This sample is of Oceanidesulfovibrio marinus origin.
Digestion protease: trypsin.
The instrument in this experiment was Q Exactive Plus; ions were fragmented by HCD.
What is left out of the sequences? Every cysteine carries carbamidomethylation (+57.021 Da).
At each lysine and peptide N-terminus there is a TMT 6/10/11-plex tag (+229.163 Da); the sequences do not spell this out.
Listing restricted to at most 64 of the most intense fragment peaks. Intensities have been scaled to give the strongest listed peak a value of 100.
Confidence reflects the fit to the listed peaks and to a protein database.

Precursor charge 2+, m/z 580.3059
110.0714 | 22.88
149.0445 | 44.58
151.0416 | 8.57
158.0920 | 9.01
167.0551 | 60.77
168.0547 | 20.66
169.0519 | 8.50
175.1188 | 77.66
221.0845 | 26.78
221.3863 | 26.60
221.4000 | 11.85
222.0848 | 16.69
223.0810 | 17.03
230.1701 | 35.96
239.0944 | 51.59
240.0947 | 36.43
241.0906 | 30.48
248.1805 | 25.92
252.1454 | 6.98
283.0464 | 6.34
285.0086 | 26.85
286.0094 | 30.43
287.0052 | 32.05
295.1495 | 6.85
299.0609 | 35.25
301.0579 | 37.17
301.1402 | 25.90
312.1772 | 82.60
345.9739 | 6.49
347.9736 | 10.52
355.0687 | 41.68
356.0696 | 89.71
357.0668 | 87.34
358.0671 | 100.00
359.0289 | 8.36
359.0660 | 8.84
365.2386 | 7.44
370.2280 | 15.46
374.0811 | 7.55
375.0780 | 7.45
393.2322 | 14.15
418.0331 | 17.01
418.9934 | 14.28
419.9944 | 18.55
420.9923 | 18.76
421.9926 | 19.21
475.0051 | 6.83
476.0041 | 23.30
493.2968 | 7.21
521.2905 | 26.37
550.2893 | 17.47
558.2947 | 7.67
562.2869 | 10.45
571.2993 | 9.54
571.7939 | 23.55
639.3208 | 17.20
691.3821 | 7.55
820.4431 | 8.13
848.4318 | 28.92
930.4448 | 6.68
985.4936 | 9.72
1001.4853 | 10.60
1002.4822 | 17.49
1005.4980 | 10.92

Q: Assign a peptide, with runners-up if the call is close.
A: YQPTEHR - highly likely, 95%

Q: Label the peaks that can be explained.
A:
110.07 imm H
158.09 y1-NH3
175.12 y1
230.17 intact tag
295.15 y2-NH3
312.18 y2
365.24 a1
393.23 b1
493.30 a2
521.29 b2
571.30 precursor-H2O++
571.79 precursor-NH3++
639.32 y5
820.44 a5
848.43 b5
985.49 b6

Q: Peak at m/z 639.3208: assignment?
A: That peak, m/z 639.3208, is y5: the last 5 residues (PTEHR), charge 1+.

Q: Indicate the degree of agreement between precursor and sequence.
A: A theoretical m/z of 580.3065 puts the error at -1.0 ppm.

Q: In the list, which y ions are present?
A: y1, y2 and y5.

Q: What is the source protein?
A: Nitroreductase (DQK91_11950, A0A6P1ZFG6), residues 196 to 202.